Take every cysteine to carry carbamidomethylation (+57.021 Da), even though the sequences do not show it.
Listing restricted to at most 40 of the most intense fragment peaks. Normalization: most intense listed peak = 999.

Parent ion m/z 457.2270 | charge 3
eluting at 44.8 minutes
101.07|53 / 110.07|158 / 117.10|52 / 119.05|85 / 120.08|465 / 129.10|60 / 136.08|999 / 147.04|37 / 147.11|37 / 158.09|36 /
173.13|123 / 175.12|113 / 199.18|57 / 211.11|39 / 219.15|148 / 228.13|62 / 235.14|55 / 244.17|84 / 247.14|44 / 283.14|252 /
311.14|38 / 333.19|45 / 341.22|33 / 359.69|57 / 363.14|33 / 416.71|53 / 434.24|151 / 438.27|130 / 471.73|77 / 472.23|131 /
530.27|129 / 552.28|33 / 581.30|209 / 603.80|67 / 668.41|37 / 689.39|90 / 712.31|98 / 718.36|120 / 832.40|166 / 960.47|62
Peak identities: immonium Q 101.07, immonium H 110.07, immonium F 120.08, immonium Y 136.08, y1-NH3 158.09, y1 175.12, int(FV-CO) 219.15, int(VQ) 228.13, int(FV) 247.14, a2 283.14, b2 311.14, y3 333.19, y6++ 359.69, y7++ 416.71, y4 434.24, y8-H2O++ 471.73, y8-NH3++ 472.23, y9++ 530.27, y5 581.30, y10++ 603.80, y6 718.36, y7 832.40, y8 960.47
Rank 1: YFVQNHFTSAR
ID confidence: 0.99
Modified residues: none
Molecular formula: C63H88N18O17
Calculated mass: 1368.6575 Da
Precursor mass error: +1.2 ppm
Cleavages seen: 9 of 10
Species: Homo sapiens
Measured neutral mass: 1368.659 Da

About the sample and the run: Organism of origin: Homo sapiens. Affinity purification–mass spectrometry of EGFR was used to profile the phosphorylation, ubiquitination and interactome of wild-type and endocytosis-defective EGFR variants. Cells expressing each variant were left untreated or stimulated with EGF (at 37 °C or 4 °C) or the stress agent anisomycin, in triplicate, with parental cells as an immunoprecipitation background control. Conditions of this sample: material: cells; genotype: wild type EGFR; treatment: EGF; extract: EGFR immunoprecipitate; method: AP-MS, Q Exactive. Fragmentation = HCD.